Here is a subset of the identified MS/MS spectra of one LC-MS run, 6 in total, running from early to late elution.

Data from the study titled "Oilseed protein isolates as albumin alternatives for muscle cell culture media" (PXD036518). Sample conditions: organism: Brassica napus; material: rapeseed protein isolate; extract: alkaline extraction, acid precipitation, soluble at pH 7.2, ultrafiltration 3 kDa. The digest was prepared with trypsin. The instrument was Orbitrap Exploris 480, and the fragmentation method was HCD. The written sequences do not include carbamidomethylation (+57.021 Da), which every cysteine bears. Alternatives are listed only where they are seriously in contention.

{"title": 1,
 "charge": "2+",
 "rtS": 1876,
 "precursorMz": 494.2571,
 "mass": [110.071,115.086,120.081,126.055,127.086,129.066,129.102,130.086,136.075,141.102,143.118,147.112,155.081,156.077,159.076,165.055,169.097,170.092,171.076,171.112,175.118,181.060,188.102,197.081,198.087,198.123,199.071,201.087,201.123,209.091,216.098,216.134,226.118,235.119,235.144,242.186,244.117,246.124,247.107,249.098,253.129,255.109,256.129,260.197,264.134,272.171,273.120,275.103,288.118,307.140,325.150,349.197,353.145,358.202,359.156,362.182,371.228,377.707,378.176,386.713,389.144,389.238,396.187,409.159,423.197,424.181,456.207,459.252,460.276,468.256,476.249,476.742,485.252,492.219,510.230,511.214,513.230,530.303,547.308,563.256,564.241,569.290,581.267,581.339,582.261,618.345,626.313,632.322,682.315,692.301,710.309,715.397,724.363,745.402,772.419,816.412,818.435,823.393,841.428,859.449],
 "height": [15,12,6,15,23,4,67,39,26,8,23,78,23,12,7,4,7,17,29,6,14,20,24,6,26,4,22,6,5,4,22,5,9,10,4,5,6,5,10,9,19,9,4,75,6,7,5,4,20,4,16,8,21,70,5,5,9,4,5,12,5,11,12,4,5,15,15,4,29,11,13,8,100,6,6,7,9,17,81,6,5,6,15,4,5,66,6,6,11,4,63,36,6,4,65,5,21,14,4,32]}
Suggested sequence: QSGPASAEIK (confidence 90%); or QSGPASAELK (confidence 10%)
Mass alone cannot separate the I and L versions.
Theoretical neutral mass: 986.5033 Da
Explained intensity: 70%
Bond coverage: 9 of 9
Precursor neutral mass: 986.500 Da
Order taken from the database: none
Interpreted peaks for the first candidate:
m/z 127.086: internal GP-CO
m/z 129.102: y1-H2O
m/z 130.086: y1-NH3
m/z 141.102: internal PA-CO
m/z 147.112: y1
m/z 155.081: internal GP
m/z 159.076: internal AS
m/z 169.097: internal PA
m/z 188.102: a2
m/z 198.087: b2-H2O
m/z 199.071: b2-NH3
m/z 201.087: internal AE
m/z 216.098: b2
m/z 226.118: internal GPA
m/z 242.186: y2-H2O
m/z 255.109: b3-H2O
m/z 256.129: internal PAS
m/z 260.197: y2
m/z 273.120: b3
m/z 288.118: internal SAE
m/z 349.197: y7-H2O 2+
m/z 353.145: b4-NH3
m/z 358.202: y7 2+
m/z 359.156: internal ASAE
m/z 371.228: y3-H2O
m/z 377.707: y8-H2O 2+
m/z 386.713: y8 2+
m/z 389.238: y3
m/z 423.197: b5-H2O
m/z 424.181: b5-NH3
m/z 456.207: internal PASAE
m/z 460.276: y4
m/z 485.252: p-H2O 2+
m/z 510.230: b6-H2O
m/z 511.214: b6-NH3
m/z 547.308: y5
m/z 569.290: internal PASAEI
m/z 581.267: b7-H2O
m/z 618.345: y6
m/z 710.309: b8-H2O
m/z 715.397: y7
m/z 772.419: y8
m/z 823.393: b9-H2O
m/z 859.449: y9

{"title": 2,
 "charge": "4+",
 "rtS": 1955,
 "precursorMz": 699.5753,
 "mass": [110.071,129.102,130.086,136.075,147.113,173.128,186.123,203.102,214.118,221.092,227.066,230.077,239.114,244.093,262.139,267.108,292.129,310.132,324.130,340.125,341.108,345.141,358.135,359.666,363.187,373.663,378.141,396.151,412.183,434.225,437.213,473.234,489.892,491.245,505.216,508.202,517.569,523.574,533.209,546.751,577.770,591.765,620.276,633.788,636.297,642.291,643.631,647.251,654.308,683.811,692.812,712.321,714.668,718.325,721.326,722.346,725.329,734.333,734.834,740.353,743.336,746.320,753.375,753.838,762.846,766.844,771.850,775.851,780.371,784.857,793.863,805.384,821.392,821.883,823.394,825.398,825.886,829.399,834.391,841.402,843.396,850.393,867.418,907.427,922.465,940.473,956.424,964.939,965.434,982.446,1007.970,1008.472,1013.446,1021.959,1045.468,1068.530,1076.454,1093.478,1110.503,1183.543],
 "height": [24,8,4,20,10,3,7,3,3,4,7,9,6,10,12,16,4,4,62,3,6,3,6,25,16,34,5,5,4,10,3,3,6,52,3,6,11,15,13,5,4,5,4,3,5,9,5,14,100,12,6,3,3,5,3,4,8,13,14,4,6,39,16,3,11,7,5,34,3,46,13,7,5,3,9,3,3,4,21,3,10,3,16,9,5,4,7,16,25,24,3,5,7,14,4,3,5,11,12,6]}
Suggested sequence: HEEHNVPTTHTTTTVQDNVYGATDK (confidence 99%)
Theoretical neutral mass: 2794.2794 Da
Explained intensity: 77%
Bond coverage: 21 of 24
Precursor neutral mass: 2794.272 Da
Order taken from the database: H1-E2, P7-T9
Interpreted peaks:
m/z 110.071: H immonium
m/z 129.102: y1-H2O
m/z 130.086: y1-NH3
m/z 136.075: Y immonium
m/z 147.113: y1
m/z 186.123: internal NV-CO
m/z 203.102: internal TT
m/z 214.118: internal NV
m/z 221.092: internal YG
m/z 230.077: internal DN
m/z 239.114: a2
m/z 244.093: internal QD
m/z 262.139: y2
m/z 267.108: b2
m/z 292.129: internal YGA
m/z 324.130: b5 2+
m/z 345.141: internal GATD
m/z 358.135: internal QDN
m/z 363.187: y3
m/z 373.663: b6 2+
m/z 378.141: b3-H2O
m/z 396.151: b3
m/z 434.225: y4
m/z 437.213: internal PTTH
m/z 473.234: y5-H2O
m/z 491.245: y5
m/z 505.216: a4
m/z 533.209: b4
m/z 546.751: y10-H2O 2+
m/z 591.765: b10 2+
m/z 636.297: y6-H2O
m/z 642.291: b11 2+
m/z 643.631: b17 3+
m/z 647.251: b5
m/z 654.308: y6
m/z 683.811: b12-H2O 2+
m/z 692.812: b12 2+
m/z 714.668: b19 3+
m/z 718.325: a6
m/z 734.333: b13-H2O 2+
m/z 734.834: b13-H2O 2+ isotope
m/z 743.336: b13 2+
m/z 746.320: b6
m/z 753.375: y7
m/z 784.857: b14-H2O 2+
m/z 793.863: b14 2+
m/z 834.391: b15-H2O 2+
m/z 843.396: b15 2+
m/z 850.393: y8-NH3
m/z 867.418: y8
m/z 907.427: b16 2+
m/z 956.424: b17-NH3 2+
m/z 964.939: b17 2+
m/z 965.434: b17 2+ isotope
m/z 982.446: y9
m/z 1013.446: b18-NH3 2+
m/z 1021.959: b18 2+
m/z 1045.468: b9
m/z 1093.478: y10-NH3
m/z 1110.503: y10

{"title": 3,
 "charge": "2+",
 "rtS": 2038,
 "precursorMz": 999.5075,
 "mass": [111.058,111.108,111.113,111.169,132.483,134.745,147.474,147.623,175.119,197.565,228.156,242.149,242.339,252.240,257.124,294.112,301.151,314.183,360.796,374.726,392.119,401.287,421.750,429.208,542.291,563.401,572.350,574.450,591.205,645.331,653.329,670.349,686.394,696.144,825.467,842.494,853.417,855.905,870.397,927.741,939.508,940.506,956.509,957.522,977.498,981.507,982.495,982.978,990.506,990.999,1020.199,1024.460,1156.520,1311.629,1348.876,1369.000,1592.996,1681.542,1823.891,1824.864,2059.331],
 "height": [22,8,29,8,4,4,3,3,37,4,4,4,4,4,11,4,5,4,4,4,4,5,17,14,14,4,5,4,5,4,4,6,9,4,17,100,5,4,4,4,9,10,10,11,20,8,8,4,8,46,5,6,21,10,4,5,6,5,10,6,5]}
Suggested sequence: TAQQLQNQEDNRGNIIR (confidence 99%)
Theoretical neutral mass: 1997.0039 Da
Explained intensity: 56%
Bond coverage: 10 of 16
Precursor neutral mass: 1997.000 Da
Order taken from the database: T1-Q3, N7-E9, N11-R12, G13-N14
Interpreted peaks:
m/z 175.119: y1
m/z 242.149: internal QL
m/z 257.124: internal QQ
m/z 301.151: b3
m/z 401.287: y3
m/z 429.208: b4
m/z 542.291: b5
m/z 572.350: y5
m/z 653.329: b6-NH3
m/z 670.349: b6
m/z 825.467: y7-NH3
m/z 842.494: y7
m/z 855.905: b15 2+
m/z 939.508: y8-H2O
m/z 957.522: y8
m/z 990.506: p-H2O 2+
m/z 990.999: p-NH3 2+
m/z 1024.460: b9-NH3
m/z 1156.520: b10
m/z 1311.629: y11-NH3
m/z 1823.891: b16

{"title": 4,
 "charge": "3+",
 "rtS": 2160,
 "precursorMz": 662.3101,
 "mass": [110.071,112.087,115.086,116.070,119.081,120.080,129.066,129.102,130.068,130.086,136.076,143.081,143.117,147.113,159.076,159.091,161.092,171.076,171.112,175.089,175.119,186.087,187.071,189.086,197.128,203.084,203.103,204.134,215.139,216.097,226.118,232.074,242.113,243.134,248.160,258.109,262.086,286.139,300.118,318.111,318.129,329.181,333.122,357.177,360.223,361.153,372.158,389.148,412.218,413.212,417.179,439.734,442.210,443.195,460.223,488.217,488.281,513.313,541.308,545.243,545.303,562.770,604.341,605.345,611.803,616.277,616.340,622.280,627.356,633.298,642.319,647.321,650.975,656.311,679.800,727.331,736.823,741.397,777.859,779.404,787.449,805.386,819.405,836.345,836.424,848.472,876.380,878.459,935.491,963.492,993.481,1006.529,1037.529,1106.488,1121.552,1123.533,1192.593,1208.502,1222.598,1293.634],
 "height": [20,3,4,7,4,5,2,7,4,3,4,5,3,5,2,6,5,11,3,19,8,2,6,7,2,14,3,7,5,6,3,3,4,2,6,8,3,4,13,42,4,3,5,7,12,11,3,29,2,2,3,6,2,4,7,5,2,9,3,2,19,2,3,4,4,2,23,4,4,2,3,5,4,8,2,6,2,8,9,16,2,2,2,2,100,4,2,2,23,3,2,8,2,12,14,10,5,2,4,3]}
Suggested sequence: STEITCAVCDGHLGHVTK (confidence 99%)
Theoretical neutral mass: 1983.9142 Da
Explained intensity: 21%
Bond coverage: 13 of 17
Precursor neutral mass: 1983.908 Da
Order taken from the database: G11-L13, G14-V16
Interpreted peaks:
m/z 110.071: H immonium
m/z 116.070: y2-NH3 2+
m/z 129.102: y1-H2O
m/z 130.086: y1-NH3
m/z 147.113: y1
m/z 161.092: a2
m/z 171.076: b2-H2O
m/z 189.086: b2
m/z 248.160: y2
m/z 300.118: b3-H2O
m/z 318.129: b3
m/z 333.122: internal TCA
m/z 541.308: y5
m/z 611.803: y11 2+
m/z 633.298: y17 3+
m/z 647.321: y12 2+
m/z 656.311: p-H2O 3+
m/z 727.331: y13 2+
m/z 777.859: y14 2+
m/z 848.472: y8
m/z 963.492: y9
m/z 1123.533: y10
m/z 1222.598: y11
m/z 1293.634: y12

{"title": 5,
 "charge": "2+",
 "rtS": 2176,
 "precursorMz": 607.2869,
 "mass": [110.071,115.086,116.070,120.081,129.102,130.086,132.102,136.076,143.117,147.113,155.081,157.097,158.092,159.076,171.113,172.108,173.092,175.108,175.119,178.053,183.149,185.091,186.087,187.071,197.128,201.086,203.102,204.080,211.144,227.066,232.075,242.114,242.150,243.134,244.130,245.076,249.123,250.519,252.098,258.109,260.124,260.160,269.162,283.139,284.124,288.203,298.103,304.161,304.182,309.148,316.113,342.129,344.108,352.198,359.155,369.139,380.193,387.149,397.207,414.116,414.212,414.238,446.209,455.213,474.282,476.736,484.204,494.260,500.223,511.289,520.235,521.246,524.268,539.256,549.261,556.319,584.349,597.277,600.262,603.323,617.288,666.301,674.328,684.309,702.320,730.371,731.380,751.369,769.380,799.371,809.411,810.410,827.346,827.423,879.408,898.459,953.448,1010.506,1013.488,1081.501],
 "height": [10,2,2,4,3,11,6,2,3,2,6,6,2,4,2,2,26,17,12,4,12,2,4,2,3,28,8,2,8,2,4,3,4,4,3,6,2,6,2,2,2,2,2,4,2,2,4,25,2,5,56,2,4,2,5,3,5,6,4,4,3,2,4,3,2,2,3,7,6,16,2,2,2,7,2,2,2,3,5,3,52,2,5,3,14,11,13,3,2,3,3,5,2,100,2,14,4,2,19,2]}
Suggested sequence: AEDAPLPTDER (confidence 99%)
Theoretical neutral mass: 1212.5622 Da
Explained intensity: 60%
Bond coverage: 8 of 10
Precursor neutral mass: 1212.559 Da
Order taken from the database: A1-E2, T8-D9
Interpreted peaks:
m/z 158.092: y1-NH3
m/z 159.076: internal DA-CO
m/z 173.092: a2
m/z 175.119: y1
m/z 183.149: internal PL-CO
m/z 187.071: internal DA
m/z 201.086: b2
m/z 211.144: internal PL
m/z 227.066: internal ED-H2O
m/z 245.076: internal ED
m/z 284.124: internal DAP
m/z 298.103: b3-H2O
m/z 304.161: y2
m/z 309.148: y5 2+
m/z 316.113: b3
m/z 359.155: a4
m/z 369.139: b4-H2O
m/z 387.149: b4
m/z 397.207: internal DAPL
m/z 414.212: y7 2+
m/z 484.204: b5
m/z 520.235: y4
m/z 524.268: internal PLPTD
m/z 600.262: y5-NH3
m/z 617.288: y5
m/z 730.371: y6
m/z 809.411: y7-H2O
m/z 827.423: y7
m/z 898.459: y8
m/z 1013.488: y9
Likely also present: TTGAAHYPPGQI (2+), giving y1 132.102, b2 203.102, b3 260.124, y2 260.160, y5 511.289, b6 539.256, b7 702.320, b8 799.371, b10 953.448, y10 1010.506, b11 1081.501

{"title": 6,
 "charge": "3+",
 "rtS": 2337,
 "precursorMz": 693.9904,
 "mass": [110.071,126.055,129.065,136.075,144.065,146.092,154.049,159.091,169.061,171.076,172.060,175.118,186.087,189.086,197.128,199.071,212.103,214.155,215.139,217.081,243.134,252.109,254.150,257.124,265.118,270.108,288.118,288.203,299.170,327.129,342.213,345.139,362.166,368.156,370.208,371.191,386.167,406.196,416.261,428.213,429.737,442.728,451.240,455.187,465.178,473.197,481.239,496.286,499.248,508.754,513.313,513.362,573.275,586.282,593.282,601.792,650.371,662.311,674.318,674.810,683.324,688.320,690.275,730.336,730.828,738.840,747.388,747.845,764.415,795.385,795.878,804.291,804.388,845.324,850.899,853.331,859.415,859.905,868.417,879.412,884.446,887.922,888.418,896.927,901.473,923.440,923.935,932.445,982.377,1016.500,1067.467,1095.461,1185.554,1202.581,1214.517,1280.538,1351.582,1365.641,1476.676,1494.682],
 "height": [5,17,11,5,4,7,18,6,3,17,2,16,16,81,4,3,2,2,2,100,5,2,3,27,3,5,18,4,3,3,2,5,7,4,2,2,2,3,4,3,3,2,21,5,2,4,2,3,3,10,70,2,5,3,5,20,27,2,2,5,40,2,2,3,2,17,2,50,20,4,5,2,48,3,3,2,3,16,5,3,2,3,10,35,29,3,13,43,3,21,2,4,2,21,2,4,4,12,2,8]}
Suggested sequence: SEAGQIEYWDHNHPQIR (confidence 99%)
Theoretical neutral mass: 2078.9559 Da
Explained intensity: 86%
Bond coverage: 15 of 16
Precursor neutral mass: 2078.949 Da
Order taken from the database: S1-E2
Interpreted peaks:
m/z 110.071: H immonium
m/z 129.065: internal AG
m/z 136.075: Y immonium
m/z 159.091: W immonium
m/z 175.118: y1
m/z 186.087: internal GQ
m/z 189.086: a2
m/z 199.071: b2-H2O
m/z 215.139: internal IE-CO
m/z 217.081: b2
m/z 243.134: internal IE
m/z 252.109: internal HN
m/z 257.124: internal AGQ
m/z 270.108: b3-H2O
m/z 288.118: b3
m/z 288.203: y2
m/z 299.170: internal GQI
m/z 327.129: b4-H2O
m/z 345.139: b4
m/z 370.208: internal AGQI
m/z 371.191: internal QIE
m/z 386.167: internal EAGQ
m/z 406.196: internal IEY
m/z 416.261: y3
m/z 428.213: internal GQIE
m/z 442.728: y7-NH3 2+
m/z 451.240: y7 2+
m/z 455.187: b5-H2O
m/z 465.178: internal YWD
m/z 473.197: b5
m/z 496.286: y4-NH3
m/z 508.754: y8 2+
m/z 513.313: y4
m/z 586.282: b6
m/z 593.282: y9-NH3 2+
m/z 601.792: y9 2+
m/z 650.371: y5
m/z 674.318: y10-H2O 2+
m/z 674.810: y10-NH3 2+
m/z 683.324: y10 2+
m/z 688.320: p-NH3 3+
m/z 738.840: y11-H2O 2+
m/z 747.388: y6-NH3
m/z 747.845: y11 2+
m/z 764.415: y6
m/z 795.385: y12-H2O 2+
m/z 795.878: y12-NH3 2+
m/z 804.388: y12 2+
m/z 859.415: y13-H2O 2+
m/z 859.905: y13-NH3 2+
m/z 868.417: y13 2+
m/z 884.446: y7-NH3
m/z 887.922: y14-H2O 2+
m/z 888.418: y14-NH3 2+
m/z 896.927: y14 2+
m/z 901.473: y7
m/z 923.440: y15-H2O 2+
m/z 923.935: y15-NH3 2+
m/z 932.445: y15 2+
m/z 1016.500: y8
m/z 1185.554: y9-NH3
m/z 1202.581: y9
m/z 1365.641: y10
m/z 1476.676: y11-H2O
m/z 1494.682: y11